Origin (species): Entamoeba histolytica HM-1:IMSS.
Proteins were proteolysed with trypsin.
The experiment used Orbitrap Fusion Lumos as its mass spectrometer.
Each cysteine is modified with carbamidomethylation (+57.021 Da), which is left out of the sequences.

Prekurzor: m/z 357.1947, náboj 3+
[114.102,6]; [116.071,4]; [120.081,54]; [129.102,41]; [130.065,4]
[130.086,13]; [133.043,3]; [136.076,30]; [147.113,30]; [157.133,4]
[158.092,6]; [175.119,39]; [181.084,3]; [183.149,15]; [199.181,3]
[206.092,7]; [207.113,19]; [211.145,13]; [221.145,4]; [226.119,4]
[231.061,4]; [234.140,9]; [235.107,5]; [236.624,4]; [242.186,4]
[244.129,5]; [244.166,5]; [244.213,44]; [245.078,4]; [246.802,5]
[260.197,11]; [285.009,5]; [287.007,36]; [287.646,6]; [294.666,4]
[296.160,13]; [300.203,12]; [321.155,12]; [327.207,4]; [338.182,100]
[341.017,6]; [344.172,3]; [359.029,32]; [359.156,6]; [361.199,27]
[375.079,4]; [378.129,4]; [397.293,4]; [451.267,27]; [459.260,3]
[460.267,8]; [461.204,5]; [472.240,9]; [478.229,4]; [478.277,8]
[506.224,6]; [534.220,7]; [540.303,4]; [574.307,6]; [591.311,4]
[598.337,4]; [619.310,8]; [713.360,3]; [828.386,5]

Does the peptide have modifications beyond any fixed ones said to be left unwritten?
No, nothing to report.

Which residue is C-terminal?
R, that is, arginine.

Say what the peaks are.
y1 +R	175.12
y2 +Y	338.18
y3 +I	451.27
y4 +F	598.34
y5 +D	713.36
y6 +D	828.39
b2 +LK	242.19
b4 +DD	472.24
b4^2	236.62
b5 +F	619.31
y1-NH3	158.09
y2-NH3	321.16
a5	591.31
int KDD	359.16
int DDF	378.13
int KDDF	506.22
imm F	120.08
imm Y	136.08

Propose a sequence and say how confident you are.
#1 LKDDFIYR (confidence 98%)

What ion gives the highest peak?
m/z 338.182: y2, the last 2 residues (YR), charge 1+.

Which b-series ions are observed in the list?
b2, b4 and b5.